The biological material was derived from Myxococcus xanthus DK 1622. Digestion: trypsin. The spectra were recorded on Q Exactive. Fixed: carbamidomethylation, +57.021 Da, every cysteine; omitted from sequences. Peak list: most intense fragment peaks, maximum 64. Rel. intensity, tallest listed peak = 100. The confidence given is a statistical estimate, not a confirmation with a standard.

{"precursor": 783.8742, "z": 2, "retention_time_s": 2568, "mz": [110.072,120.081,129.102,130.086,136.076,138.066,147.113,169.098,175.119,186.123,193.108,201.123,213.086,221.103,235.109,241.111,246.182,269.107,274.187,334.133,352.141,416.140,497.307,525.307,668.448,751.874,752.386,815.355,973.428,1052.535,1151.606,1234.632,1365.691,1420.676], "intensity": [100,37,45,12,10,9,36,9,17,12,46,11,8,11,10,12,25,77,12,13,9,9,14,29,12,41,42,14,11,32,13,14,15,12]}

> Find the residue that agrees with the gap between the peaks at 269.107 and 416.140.
The gap equals 147.033 and corresponds to methionine (M) with oxidation, which has a residue mass of 147.035.

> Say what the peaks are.
H immonium 110.072, F immonium 120.081, y1-18 129.102, y1-17 130.086, y1 147.113, VT internal 201.123, SF internal 235.109, a2 241.111, y2 246.182, b2 269.107, b3-64 352.141, b3 416.140, precursor-64^2+ 751.874, y7 752.386, b7 815.355, b9 973.428, y10 1052.535, y11 1151.606, y13-64 1365.691

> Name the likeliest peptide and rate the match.
HMM[Oxidation]VSNVTGSFNVK
How sure: confident, 99%
Competing matches: none

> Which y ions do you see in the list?
y1, y2, y7, y10 and y11.

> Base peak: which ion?
Ion H immonium is the peak at m/z 110.072: the immonium ion of histidine.

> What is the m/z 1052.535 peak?
The signal at m/z 1052.535 corresponds to y10, namely the last 10 residues (SNVTGSFNVK), charge 1+.

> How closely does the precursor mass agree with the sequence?
Theoretical m/z = 783.8738, thus error = +0.5 ppm.